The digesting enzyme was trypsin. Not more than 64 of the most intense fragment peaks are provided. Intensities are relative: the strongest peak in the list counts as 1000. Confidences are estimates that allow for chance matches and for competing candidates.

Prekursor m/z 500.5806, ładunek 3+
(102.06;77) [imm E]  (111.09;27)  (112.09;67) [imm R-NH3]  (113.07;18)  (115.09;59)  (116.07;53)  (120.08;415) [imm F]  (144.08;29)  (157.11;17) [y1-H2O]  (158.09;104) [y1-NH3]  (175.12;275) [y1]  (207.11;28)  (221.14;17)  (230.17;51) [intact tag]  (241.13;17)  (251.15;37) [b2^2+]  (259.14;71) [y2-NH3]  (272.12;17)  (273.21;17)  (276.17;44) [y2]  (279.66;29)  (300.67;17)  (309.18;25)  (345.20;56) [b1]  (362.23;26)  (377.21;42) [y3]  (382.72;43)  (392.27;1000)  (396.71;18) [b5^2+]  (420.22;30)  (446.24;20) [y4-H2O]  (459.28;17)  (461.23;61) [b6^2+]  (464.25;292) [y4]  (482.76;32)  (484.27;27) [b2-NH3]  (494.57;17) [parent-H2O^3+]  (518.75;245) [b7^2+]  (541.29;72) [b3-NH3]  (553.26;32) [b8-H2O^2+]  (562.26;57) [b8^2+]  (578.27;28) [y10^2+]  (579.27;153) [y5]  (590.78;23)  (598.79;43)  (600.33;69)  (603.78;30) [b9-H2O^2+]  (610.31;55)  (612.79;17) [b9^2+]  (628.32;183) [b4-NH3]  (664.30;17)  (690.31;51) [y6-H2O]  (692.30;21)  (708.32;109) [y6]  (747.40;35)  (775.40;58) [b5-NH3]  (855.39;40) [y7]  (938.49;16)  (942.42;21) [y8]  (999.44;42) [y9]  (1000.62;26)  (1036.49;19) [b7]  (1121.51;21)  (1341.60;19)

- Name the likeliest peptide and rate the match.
  (tmt)-DRGSFEDSTTR (0.99)

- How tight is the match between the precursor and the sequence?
  Error -1.0 ppm vs. calculated m/z 500.5811.